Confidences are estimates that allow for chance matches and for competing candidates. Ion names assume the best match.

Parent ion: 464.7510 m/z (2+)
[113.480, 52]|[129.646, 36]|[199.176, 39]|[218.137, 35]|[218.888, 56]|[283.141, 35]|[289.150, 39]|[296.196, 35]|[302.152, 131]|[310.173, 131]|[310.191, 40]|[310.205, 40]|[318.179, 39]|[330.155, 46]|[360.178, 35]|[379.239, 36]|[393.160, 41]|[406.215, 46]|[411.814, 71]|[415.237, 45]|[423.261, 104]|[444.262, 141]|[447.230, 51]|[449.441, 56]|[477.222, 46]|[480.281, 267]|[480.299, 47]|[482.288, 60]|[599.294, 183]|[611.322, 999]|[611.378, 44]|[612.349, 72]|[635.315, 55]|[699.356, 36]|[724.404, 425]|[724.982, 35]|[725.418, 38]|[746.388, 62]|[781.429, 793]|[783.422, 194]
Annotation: 310.17 y(2), 423.26 y(3), 480.28 y(4), 611.32 y(5), 724.40 y(6), 781.43 y(7), 318.18 b(3), 302.15 internal-GIM, 415.24 internal-IMGL
Peptide: FGIMGLYK
Posterior probability: 0.99
Other possibilities: none close
Mods: none | Molecular formula: C45H69N9O10S | Calculated monoisotopic mass: 927.4888 Da | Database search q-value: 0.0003 | Protein match: Peroxisomal membrane protein PMP34 (SLC25A17, O43808) | Protein positions: 261-268 | Order not shown by the fragments: Y7-K8

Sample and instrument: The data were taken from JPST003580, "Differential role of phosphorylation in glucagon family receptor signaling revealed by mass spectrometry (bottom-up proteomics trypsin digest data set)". The sample was sourced from Homo sapiens. Sample conditions: strain: FreeStyle 293-F; material: cells; treatment: biotinylated GCGR agonist; dose: 1 µM; time: 10 min. The proteins underwent trypsin digestion.